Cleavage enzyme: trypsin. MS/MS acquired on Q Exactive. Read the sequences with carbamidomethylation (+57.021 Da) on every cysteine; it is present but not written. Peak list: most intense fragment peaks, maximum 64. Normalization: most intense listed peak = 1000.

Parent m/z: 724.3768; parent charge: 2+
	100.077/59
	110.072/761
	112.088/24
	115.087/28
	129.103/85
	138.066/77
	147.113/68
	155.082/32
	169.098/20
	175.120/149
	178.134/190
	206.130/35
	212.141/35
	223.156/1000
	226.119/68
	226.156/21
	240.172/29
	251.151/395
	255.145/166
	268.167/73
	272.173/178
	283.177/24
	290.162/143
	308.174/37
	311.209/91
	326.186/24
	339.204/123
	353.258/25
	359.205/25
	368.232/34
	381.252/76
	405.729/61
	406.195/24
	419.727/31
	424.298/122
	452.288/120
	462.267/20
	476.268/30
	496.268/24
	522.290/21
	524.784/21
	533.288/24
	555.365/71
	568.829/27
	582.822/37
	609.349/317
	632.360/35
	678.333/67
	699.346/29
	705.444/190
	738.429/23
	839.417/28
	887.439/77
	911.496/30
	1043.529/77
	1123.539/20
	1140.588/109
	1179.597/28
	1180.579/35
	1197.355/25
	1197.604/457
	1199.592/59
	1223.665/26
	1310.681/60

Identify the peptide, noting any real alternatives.
HIGPGVYDIHSPR (prob. 0.99)

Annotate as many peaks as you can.
imm. H = 110.072; imm. R-NH3 = 112.088; internal-GP = 155.082; y_1 = 175.120; a_2 = 223.156; b_2 = 251.151; y_2-NH3 = 255.145; internal-IGP = 268.167; y_2 = 272.173; b_3-H2O = 290.162; b_3 = 308.174; y_3 = 359.205; y_4 = 496.268; y_5 = 609.349; b_8 = 839.417; y_7 = 887.439; y_9 = 1043.529; y_10 = 1140.588; y_11-H2O = 1179.597; y_11-NH3 = 1180.579; y_11 = 1197.604; y_12 = 1310.681